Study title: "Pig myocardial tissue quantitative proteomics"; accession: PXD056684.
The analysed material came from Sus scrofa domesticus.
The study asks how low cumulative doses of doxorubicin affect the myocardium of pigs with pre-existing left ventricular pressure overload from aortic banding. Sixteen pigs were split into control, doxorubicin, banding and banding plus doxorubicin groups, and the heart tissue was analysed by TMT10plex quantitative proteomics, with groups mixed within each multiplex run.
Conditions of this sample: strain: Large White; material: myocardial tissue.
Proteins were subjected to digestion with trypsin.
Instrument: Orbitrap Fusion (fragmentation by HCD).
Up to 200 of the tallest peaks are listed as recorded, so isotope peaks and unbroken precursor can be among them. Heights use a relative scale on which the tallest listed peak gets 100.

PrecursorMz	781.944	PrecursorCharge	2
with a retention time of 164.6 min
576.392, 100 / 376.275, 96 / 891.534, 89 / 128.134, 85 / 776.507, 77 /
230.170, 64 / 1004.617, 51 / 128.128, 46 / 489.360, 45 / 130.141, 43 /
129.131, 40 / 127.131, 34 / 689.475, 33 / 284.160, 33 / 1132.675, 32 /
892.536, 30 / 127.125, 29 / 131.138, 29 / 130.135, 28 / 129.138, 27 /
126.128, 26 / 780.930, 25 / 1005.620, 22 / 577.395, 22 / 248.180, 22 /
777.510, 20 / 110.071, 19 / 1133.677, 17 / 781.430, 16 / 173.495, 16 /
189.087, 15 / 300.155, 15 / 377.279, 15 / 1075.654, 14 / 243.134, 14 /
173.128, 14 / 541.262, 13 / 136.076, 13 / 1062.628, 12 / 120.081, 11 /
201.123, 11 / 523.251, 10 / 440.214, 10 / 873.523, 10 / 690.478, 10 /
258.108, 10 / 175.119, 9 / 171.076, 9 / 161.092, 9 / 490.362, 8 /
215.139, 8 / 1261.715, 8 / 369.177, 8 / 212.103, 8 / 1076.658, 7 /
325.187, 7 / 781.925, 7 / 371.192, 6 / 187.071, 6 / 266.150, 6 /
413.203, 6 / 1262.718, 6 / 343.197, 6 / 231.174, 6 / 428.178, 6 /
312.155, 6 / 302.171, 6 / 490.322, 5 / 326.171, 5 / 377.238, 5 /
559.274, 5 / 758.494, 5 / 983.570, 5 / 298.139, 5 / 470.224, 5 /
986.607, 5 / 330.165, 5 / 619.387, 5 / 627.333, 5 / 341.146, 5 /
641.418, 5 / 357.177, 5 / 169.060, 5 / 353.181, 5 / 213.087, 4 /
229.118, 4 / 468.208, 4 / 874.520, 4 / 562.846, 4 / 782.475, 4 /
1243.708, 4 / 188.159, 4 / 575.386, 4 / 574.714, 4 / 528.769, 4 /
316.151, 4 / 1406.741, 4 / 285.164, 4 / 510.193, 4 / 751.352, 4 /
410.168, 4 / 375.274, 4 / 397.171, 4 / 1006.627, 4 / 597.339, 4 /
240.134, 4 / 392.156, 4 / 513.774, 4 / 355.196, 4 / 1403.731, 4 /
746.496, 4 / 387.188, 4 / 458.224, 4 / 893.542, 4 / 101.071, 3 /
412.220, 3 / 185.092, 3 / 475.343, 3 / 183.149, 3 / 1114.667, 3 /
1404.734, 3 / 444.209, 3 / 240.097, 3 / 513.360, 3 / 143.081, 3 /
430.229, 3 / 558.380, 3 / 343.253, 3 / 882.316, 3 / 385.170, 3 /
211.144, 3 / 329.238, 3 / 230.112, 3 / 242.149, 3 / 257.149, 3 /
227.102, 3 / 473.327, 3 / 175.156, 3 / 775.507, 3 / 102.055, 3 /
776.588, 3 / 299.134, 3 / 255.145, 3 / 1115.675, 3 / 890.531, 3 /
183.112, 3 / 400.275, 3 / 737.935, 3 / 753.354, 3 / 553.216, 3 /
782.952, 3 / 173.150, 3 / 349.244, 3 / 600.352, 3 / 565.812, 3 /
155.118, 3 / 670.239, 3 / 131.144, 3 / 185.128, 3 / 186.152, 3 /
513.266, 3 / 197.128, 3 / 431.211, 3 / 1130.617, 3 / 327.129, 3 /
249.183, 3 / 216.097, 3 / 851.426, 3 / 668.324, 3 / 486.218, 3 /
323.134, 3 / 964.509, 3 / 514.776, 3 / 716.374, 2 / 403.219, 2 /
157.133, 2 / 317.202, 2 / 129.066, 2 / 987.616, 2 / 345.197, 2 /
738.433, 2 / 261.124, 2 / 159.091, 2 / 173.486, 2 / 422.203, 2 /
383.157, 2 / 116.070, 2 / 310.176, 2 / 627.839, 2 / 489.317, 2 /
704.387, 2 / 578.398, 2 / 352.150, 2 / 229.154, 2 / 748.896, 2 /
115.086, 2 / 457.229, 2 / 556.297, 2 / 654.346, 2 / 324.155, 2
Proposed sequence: TSLEGALDSLSLK[+229.1629] [0.99]
Modifications: a TMT 6/10/11-plex tag on K13; Chemical formula: C65[13C]4H120N15[15N]O24; Calculated mass: 1561.8766 Da; Explained intensity: 74%; Backbone bonds with an ion: 11 of 12; Observed mass: 1561.873 Da
Fragment matches:
376.28	y1 +K[+229.1629]
489.36	y2 +L
576.39	y3 +S
689.48	y4 +L
776.51	y5 +S
891.53	y6 +D
1004.62	y7 +L
1075.65	y8 +A
1132.68	y9 +G
1261.72	y10 +E
189.09	b2 +TS
302.17	b3 +L
431.21	b4 +E
559.27	b6 +GA
558.38	y3-18
758.49	y5-18
873.52	y6-18
986.61	y7-18
1114.67	y9-18
1243.71	y10-18
171.08	b2-18
284.16	b3-18
413.20	b4-18
470.22	b5-18
541.26	b6-18
654.35	b7-18
161.09	a2
403.22	a4
101.07	internal-GA-28
129.07	internal-GA
157.13	internal-AL-28
169.06	internal-EG-18
173.13	internal-SL-28
183.11	internal-SL-18
185.13	internal-AL
187.07	internal-EG
201.12	internal-SL
215.14	internal-LE-28
229.12	internal-LD
240.10	internal-EGA-18
242.15	internal-GAL
243.13	internal-LE
258.11	internal-EGA
298.14	internal-LDS-18
300.16	internal-LEG
312.16	internal-SLE-18
316.15	internal-LDS
330.17	internal-SLE
357.18	internal-GALD
371.19	internal-LEGA
387.19	internal-SLEG
102.06	immonium E
230.17	tag ion
126.13	reporter ion
127.13	reporter ion
127.13	reporter ion
128.13	reporter ion
128.13	reporter ion
129.13	reporter ion
129.14	reporter ion
130.14	reporter ion
130.14	reporter ion
131.14	reporter ion
131.14	reporter ion
231.17	tag ion 13C
285.16	b3-18 13C
377.28	y1 13C
490.36	y2 13C
577.40	y3 13C
578.40	y3 13C2
690.48	y4 13C
777.51	y5 13C
874.52	y6-18 13C
892.54	y6 13C
893.54	y6 13C2
987.62	y7-18 13C
1005.62	y7 13C
1006.63	y7 13C2
1076.66	y8 13C
1115.68	y9-18 13C
1133.68	y9 13C
1262.72	y10 13C